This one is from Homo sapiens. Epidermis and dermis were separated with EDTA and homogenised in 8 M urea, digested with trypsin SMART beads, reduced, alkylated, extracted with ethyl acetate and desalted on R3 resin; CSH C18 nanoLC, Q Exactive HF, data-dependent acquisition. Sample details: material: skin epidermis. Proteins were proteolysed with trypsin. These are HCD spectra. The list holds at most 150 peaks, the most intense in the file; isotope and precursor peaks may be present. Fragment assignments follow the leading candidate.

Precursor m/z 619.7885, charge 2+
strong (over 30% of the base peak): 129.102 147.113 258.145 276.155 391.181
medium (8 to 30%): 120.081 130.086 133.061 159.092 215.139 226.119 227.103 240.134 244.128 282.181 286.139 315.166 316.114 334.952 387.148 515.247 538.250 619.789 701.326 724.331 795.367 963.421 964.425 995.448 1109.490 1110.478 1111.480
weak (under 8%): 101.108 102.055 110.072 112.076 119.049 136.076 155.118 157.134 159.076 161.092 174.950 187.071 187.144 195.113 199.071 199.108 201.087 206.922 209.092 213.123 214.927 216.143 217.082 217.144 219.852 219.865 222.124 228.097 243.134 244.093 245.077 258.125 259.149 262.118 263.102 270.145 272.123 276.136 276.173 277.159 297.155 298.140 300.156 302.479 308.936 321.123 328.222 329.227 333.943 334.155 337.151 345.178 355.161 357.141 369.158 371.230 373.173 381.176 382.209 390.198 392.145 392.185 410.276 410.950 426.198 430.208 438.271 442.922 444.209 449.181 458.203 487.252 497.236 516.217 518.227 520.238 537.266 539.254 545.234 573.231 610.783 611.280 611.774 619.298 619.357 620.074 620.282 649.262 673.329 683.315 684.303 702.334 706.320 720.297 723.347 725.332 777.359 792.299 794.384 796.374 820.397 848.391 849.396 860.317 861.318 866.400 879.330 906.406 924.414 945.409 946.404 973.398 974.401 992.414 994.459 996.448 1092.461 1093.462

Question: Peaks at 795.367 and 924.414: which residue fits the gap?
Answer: The spacing comes out at 129.047. That corresponds to glutamate (E), residue mass 129.043.

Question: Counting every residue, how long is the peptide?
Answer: Peptide length = 10 residues.

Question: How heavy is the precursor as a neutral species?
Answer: It is 1237.562 Da, since (m/z − 1.00728) × 2 gives that value.

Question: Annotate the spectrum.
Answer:
- 147.113: y1 +K
- 276.155: y2 +E
- 391.181: y3 +N[+0.9840]
- 538.250: y4 +F
- 724.331: y5 +W
- 795.367: y6 +A
- 924.414: y7 +E
- 995.448: y8 +A
- 1110.478: y9 +D
- 244.128: b2 +KD
- 315.166: b3 +A
- 444.209: b4 +E
- 515.247: b5 +A
- 258.125: b5++
- 701.326: b6 +W
- 848.391: b7 +F
- 963.421: b8 +N[+0.9840]
- 1092.461: b9 +E
- 129.102: y1-H2O
- 130.086: y1-NH3
- 258.145: y2-H2O
- 373.173: y3-H2O
- 520.238: y4-H2O
- 706.320: y5-H2O
- 777.359: y6-H2O
- 906.406: y7-H2O
- 226.119: b2-H2O
- 227.103: b2-NH3
- 297.155: b3-H2O
- 298.140: b3-NH3
- 426.198: b4-H2O
- 497.236: b5-H2O
- 683.315: b6-H2O
- 684.303: b6-NH3
- 945.409: b8-H2O
- 101.108: a1
- 487.252: a5
- 673.329: a6
- 820.397: a7
- 610.783: precursor-H2O++
- 611.280: precursor-NH3++
- 619.789: precursor++
- 159.076: int. DA-CO
- 187.071: int. DA
- 201.087: int. AE
- 217.082: int. N[+0.9840]E-CO
- 245.077: int. N[+0.9840]E
- 263.102: int. FN[+0.9840]
- 272.123: int. AEA
- 316.114: int. DAE
- 334.155: int. WF
- 387.148: int. DAEA
- 392.145: int. FN[+0.9840]E
- 449.181: int. WFN[+0.9840]
- 458.203: int. AEAW
- 102.055: immonium E
- 120.081: immonium F
- 159.092: immonium W
- 259.149: y2-H2O M+1
- 277.159: y2 M+1
- 392.185: y3 M+1
- 539.254: y4 M+1
- 702.334: b6 M+1
- 725.332: y5 M+1
- 796.374: y6 M+1
- 849.396: b7 M+1
- 946.404: b8-H2O M+1
- 964.425: b8 M+1
- 996.448: y8 M+1
- 1093.462: b9 M+1
- 1111.480: y9 M+1

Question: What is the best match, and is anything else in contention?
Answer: KDAEAWFN[+0.9840]EK, 0.99

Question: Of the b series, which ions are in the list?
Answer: b2, b3, b4, b5, b6, b7, b8 and b9.